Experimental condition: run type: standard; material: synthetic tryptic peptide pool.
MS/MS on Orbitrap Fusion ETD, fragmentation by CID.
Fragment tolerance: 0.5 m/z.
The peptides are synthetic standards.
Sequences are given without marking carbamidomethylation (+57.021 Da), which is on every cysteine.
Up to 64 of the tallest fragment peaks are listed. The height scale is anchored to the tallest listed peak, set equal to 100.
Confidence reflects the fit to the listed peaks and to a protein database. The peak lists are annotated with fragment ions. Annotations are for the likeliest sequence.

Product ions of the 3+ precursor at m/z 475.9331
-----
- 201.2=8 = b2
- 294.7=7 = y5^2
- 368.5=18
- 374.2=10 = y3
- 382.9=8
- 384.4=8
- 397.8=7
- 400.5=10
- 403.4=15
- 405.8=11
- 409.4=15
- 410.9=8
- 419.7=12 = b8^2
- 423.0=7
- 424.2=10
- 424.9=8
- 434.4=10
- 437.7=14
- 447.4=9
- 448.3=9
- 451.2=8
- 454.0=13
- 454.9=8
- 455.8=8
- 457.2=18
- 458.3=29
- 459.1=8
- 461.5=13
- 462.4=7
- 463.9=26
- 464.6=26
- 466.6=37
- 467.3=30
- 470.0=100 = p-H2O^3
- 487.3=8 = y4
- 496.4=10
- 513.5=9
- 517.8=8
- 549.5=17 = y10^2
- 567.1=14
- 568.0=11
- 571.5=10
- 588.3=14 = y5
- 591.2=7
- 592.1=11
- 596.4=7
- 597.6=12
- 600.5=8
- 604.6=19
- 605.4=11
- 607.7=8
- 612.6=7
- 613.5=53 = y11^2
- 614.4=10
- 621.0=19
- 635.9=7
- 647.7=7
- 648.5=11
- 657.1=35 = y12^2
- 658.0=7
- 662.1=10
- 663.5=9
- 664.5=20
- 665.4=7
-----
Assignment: LSQATHSLTLQAR 99%
Calculated mass: 1424.7736 Da
Precursor mass error: +2.7 ppm
Share of listed intensity explained: 29%
Backbone bonds with an ion: 6 of 12
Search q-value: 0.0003
Precursor neutral mass: 1424.777 Da
Termini: one end was not made by the enzyme